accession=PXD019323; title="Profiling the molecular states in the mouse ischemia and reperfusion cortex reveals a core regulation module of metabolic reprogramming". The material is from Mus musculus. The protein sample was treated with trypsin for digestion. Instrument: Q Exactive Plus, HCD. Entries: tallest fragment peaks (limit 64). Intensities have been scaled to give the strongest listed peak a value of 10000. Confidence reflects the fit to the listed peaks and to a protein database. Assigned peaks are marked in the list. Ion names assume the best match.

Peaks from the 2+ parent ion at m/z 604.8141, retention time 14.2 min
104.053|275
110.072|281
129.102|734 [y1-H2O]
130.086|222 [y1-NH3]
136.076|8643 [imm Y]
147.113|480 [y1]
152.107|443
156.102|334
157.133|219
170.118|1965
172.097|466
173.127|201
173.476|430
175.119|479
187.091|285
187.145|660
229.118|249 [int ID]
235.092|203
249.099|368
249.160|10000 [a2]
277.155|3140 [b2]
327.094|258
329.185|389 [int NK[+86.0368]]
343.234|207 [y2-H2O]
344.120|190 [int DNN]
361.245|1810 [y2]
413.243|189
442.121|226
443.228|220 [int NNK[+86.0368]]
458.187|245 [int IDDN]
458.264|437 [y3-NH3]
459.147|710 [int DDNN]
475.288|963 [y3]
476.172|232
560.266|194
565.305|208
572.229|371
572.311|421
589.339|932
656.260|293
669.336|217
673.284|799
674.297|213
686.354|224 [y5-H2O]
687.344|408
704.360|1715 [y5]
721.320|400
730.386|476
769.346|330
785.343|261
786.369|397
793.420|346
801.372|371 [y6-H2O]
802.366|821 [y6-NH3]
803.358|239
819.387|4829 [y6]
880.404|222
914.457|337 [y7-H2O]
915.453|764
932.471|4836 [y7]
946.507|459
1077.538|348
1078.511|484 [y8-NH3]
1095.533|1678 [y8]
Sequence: IYIDDNNK[+86.0368]K (0.90)
Formula: C53H85N13O19 | Calculated monoisotopic mass: 1207.6085 Da | Error: +4.3 ppm | Intensity explained: 74% | Backbone bonds with an ion: 7 of 8 | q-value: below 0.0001 | Protein's organism: Mus musculus | Measured neutral mass: 1207.614 Da